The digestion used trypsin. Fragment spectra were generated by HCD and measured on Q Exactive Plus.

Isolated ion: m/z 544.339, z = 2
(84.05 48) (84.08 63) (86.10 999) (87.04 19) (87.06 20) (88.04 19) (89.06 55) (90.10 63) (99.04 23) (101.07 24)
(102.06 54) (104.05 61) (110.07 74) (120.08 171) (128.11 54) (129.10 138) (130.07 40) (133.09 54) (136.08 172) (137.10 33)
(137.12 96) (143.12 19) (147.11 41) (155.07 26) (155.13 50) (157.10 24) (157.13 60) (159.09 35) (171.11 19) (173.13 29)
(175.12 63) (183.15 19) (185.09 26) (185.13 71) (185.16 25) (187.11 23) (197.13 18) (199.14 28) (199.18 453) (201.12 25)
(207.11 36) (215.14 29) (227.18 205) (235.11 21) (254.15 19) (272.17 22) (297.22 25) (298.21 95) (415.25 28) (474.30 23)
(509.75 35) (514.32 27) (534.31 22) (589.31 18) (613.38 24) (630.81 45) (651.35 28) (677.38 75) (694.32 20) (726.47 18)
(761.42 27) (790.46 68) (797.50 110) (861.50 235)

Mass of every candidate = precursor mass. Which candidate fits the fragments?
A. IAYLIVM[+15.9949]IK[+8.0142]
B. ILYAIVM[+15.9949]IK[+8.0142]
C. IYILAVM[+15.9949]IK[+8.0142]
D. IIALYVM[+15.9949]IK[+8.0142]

Answer: D (IIALYVM[+15.9949]IK[+8.0142]). b and y ions matched: 4 for A, 5 for B, 3 for C and 8 for D.

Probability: 0.99
Annotated peaks:
* 86.10 = imm. L/I
* 104.05 = imm. M
* 136.08 = imm. Y
* 137.12 = y1-H2O
* 155.13 = y1
* 157.13 = int(IA-CO)
* 185.13 = int(IA)
* 199.18 = a2
* 227.18 = b2
* 298.21 = b3
* 415.25 = y3
* 514.32 = y4
* 613.38 = y5-CH4SO
* 677.38 = y5
* 726.47 = y6-CH4SO
* 790.46 = y6
* 797.50 = y7-CH4SO
* 861.50 = y7